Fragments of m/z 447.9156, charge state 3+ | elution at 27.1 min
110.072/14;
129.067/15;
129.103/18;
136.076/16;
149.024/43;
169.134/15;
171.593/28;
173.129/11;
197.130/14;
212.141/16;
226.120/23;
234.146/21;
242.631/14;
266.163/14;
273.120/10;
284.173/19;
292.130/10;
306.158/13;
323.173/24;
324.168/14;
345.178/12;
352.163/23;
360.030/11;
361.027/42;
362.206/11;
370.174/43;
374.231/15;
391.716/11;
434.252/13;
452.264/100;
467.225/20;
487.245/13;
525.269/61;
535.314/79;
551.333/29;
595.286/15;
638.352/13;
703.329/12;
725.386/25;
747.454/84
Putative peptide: AGGSPPQPVVPAHK (prob. 0.99)
Modifications: none; Chemical formula: C60H96N18O17; Theoretical neutral mass: 1340.7201 Da; Precursor mass error: +3.6 ppm; Intensity explained: 61%; Bonds covered: 8 of 13; Neutral mass: 1340.725 Da
Interpreted peaks:
110.072/14 "imm H";
129.067/15 "b2";
129.103/18 "y1-H2O";
136.076/16 "none";
149.024/43 "none";
169.134/15 "PV-CO internal";
171.593/28 "none";
173.129/11 "none";
197.130/14 "PV internal";
212.141/16 "none";
226.120/23 "PQ internal";
234.146/21 "none";
242.631/14 "none";
266.163/14 "y2-H2O";
273.120/10 "b4";
284.173/19 "y2";
292.130/10 "none";
306.158/13 "PAH internal";
323.173/24 "PPQ internal";
324.168/14 "none";
345.178/12 "none";
352.163/23 "b5-H2O";
360.030/11 "none";
361.027/42 "none";
362.206/11 "none";
370.174/43 "b5";
374.231/15 "y7++";
391.716/11 "none";
434.252/13 "y4-H2O";
452.264/100 "y4";
467.225/20 "b6";
487.245/13 "none";
525.269/61 "none";
535.314/79 "y10++";
551.333/29 "y5";
595.286/15 "b7";
638.352/13 "none";
703.329/12 "none";
725.386/25 "none";
747.454/84 "y7"

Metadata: organism=Homo sapiens. Fragmentation: HCD.